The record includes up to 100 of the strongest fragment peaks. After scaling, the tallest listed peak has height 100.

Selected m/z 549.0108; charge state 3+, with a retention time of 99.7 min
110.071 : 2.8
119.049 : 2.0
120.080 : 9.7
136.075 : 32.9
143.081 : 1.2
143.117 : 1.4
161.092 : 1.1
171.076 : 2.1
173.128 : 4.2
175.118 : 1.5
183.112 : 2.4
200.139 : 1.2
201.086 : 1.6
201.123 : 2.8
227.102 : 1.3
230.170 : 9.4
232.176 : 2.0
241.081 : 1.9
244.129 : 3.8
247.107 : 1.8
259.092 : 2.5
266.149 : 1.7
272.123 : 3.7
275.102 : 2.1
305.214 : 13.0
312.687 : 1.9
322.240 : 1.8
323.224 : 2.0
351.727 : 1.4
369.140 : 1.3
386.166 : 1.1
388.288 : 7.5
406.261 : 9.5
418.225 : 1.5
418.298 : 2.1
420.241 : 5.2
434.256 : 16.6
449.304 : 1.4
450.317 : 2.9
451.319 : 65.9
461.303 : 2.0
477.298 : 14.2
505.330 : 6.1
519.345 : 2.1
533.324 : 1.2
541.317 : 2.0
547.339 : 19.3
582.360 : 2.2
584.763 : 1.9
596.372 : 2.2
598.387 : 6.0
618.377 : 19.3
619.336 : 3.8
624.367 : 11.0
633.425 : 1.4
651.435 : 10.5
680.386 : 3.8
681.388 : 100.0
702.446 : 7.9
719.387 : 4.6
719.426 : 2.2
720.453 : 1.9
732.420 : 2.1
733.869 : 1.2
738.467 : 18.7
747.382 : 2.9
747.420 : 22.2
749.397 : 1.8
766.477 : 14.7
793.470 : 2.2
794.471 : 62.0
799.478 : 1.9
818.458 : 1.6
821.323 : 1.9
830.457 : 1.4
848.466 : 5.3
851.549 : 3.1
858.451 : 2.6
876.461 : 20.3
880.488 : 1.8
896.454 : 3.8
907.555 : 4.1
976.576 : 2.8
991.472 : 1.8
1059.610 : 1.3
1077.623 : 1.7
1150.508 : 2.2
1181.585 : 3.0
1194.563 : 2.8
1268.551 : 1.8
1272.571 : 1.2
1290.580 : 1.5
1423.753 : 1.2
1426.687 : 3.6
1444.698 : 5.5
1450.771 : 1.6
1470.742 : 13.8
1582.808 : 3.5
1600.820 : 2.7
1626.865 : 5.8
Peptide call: (+304.21)-TAFGIISTVK(+304.21) (secure)
Elemental formula: C64[13C]14H131N13[15N]4O20
Calculated mass: 1644.0107 Da
Error: -0.1 ppm
Cleavages seen: 8 of 9
Protein match: Ribonuclease P protein subunit p30 (Rpp30, O88796)
Order taken from the database: T8-V9
Fragment matches:
- 451.319: y1
- 651.435: y3
- 738.467: y4
- 851.549: y5
- 406.261: b1
- 477.298: b2
- 624.367: b3
- 681.388: b4
- 794.471: b5
- 907.555: b6
- 633.425: y3-H2O
- 720.453: y4-H2O
- 976.576: b7-H2O
- 1077.623: b8-H2O
- 449.304: a2
- 596.372: a3
- 766.477: a5
- 173.128: int. IS-CO
- 183.112: int. IS-H2O
- 201.123: int. IS
- 120.080: imm F
- 305.214: tag ion

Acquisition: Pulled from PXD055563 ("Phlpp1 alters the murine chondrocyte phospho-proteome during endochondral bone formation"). The sample originates from Mus musculus. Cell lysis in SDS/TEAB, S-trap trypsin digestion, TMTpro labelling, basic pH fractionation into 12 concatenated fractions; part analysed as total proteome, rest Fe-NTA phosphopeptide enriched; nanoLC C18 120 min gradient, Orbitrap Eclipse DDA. Conditions of this sample: material: chondrocytes; extract: total protein (unenriched); fraction: 10. Proteins were digested with trypsin.